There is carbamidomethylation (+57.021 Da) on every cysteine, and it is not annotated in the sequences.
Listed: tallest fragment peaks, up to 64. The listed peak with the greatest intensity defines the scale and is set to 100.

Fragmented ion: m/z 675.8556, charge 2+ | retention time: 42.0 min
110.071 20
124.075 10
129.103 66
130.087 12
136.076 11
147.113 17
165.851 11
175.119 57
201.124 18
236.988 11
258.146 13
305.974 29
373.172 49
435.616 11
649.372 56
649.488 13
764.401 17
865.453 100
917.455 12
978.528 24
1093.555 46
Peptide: SGIDITDFQAKR, confident
PTMs: none; Elemental formula: C58H95N17O20; Error: +2.0 ppm; Protein's organism: Homo sapiens; Observed mass: 1349.697 Da
Ions assigned:
- y1, 175.12
- b3, 258.15
- b4, 373.17
- y5, 649.37
- y6, 764.40
- y7, 865.45
- y8, 978.53
- y9, 1093.56

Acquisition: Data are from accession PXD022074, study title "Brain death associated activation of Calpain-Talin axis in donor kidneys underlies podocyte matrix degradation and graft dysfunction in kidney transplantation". Organism(s): Homo sapiens. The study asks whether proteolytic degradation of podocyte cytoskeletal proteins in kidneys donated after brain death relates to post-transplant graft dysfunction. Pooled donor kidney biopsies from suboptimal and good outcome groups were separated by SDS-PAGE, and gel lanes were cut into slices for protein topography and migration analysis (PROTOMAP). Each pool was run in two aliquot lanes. Sample details: run type: fraction series; material: kidney cortex biopsy, pooled; fraction: gel slice 05. Proteins were subjected to digestion with trypsin. The experiment used Q Exactive HF as its mass spectrometer.